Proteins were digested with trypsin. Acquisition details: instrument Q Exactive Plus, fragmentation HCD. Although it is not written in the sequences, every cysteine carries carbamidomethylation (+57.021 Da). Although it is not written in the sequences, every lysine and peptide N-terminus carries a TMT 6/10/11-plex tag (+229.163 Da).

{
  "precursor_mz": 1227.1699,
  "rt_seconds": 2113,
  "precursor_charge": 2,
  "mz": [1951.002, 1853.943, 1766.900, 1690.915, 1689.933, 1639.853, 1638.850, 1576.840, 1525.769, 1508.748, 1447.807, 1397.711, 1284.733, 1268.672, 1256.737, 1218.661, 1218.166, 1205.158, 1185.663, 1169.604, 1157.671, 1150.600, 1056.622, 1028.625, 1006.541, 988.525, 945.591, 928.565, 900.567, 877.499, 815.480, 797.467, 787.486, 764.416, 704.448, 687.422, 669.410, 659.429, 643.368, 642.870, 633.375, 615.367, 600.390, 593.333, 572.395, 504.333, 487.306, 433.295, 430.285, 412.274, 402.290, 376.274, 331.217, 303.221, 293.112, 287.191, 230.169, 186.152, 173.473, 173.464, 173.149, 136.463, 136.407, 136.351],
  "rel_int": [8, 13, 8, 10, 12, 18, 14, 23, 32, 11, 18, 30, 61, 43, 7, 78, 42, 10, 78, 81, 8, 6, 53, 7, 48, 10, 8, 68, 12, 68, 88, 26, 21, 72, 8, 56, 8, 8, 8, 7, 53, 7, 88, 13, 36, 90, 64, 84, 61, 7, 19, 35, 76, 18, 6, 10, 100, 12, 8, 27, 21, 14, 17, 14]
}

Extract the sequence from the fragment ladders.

The precursor, m/z 1227.1699 with charge state 2+, has neutral mass 2452.325 Da.

y ions read from the C-terminal end; the starting point is water plus a proton (19.018):
y1 376.274: +357.256 = K(+229.16)
y2 433.295: +57.021 = G
y3 504.333: +71.038 = A
y4 633.375: +129.042 = E
y5 764.416: +131.041 = M
y6 877.499: +113.083 = L/I
y7 1006.541: +129.042 = E
y8 1169.604: +163.063 = Y
y9 1268.672: +99.068 = V
y10 1397.711: +129.039 = E
y11 1525.769: +128.058 = Q
y12 1638.850: +113.081 = L/I
y13 1766.900: +128.050 = Q
y14 1853.943: +87.043 = S
Beyond the last y ion, up to the whole peptide (MH+): 599.39 = an unread stretch

b-ion ladder, read starting at the N-terminus, from a single proton (1.007):
b1 331.217: +330.210 = T with the terminal +229.16
b2 430.285: +99.068 = V
b3 487.306: +57.021 = G
b4 600.390: +113.084 = L/I
b5 687.422: +87.032 = S
b6 815.480: +128.058 = Q
b7 928.565: +113.085 = L/I
b8 1056.622: +128.057 = Q
b9 1185.663: +129.041 = E
b10 1284.733: +99.070 = V
b11 1447.807: +163.074 = Y
b12 1576.840: +129.033 = E
b13 1689.933: +113.093 = L/I

Match = TVGLSQLQEVYELMEAGK, mass (calc.) = 2452.329 Da. The steps do not tell L from I, so the letters chosen there are not shown by the ladders.

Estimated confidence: 99%
Peak identities: {"y1": 376.274, "y2": 433.295, "y3": 504.333, "y4": 633.375, "y5": 764.416, "y6": 877.499, "y7": 1006.541, "y8": 1169.604, "y9": 1268.672, "y10": 1397.711, "y11": 1525.769, "y12": 1638.850, "y13": 1766.900, "y14": 1853.943, "b1": 331.217, "b2": 430.285, "b3": 487.306, "b4": 600.390, "b5": 687.422, "b6": 815.480, "b7": 928.565, "b8": 1056.622, "b9": 1185.663, "b10": 1284.733, "b11": 1447.807, "b12": 1576.840, "b13": 1689.933, "y4-H2O": 615.367, "y7-H2O": 988.525, "y11-NH3": 1508.748, "b2-H2O": 412.274, "b5-H2O": 669.410, "b6-H2O": 797.467, "a1": 303.221, "a2": 402.290, "a4": 572.395, "a5": 659.429, "a6": 787.486, "a7": 900.567, "a8": 1028.625, "a9": 1157.671, "a10": 1256.737, "precursor-H2O++": 1218.166, "precursor-NH3++": 1218.661, "int. YE": 293.112, "cleaved tag": 230.169, "y12 isotope": 1639.853}